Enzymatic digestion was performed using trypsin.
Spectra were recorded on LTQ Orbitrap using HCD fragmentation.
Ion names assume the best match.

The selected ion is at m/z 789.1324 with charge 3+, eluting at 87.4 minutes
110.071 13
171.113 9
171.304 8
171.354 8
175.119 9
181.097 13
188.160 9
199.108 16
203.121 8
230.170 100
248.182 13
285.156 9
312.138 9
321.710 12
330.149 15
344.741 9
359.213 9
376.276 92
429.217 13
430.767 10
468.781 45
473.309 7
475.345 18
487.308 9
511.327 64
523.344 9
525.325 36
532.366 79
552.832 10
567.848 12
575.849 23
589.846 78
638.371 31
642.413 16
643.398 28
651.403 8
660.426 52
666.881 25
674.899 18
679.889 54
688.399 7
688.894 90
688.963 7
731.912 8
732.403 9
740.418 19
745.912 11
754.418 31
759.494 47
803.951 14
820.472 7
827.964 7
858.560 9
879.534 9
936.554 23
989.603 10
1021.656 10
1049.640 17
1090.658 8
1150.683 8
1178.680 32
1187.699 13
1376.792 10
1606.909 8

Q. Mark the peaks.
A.
- 376.276: y1
- 475.345: y2
- 532.366: y3
- 660.426: y4
- 759.494: y5
- 858.560: y6
- 989.603: y7
- 1090.658: y8
- 1187.699: y9
- 359.213: b1
- 879.534: b3
- 936.554: b4
- 468.781: b4(2+)
- 1049.640: b5
- 525.325: b5(2+)
- 1178.680: b6
- 589.846: b6(2+)
- 638.371: b7(2+)
- 1376.792: b8
- 688.894: b8(2+)
- 754.418: b9(2+)
- 803.951: b10(2+)
- 642.413: y4-H2O
- 643.398: y4-NH3
- 679.889: b8-H2O(2+)
- 1150.683: a6
- 171.113: GI internal
- 181.097: PT-H2O internal
- 199.108: PT internal
- 285.156: VQG internal
- 312.138: PTM-H2O internal
- 330.149: PTM internal
- 429.217: PTMV internal
- 230.170: tag ion

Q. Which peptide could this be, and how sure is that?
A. [+229.1629]-EK[+229.1629]YGIEPTMVVQGVK[+229.1629], 99%

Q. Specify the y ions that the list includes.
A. y1, y2, y3, y4, y5, y6, y7, y8 and y9.

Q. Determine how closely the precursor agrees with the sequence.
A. The deviation from the calculated m/z of 789.1305 is +2.5 ppm.

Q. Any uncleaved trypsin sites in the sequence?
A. The count is 1, after K2.

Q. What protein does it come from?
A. Ubiquitin-like modifier-activating enzyme 6 (UBA6, A0AVT1), residues 977 to 991.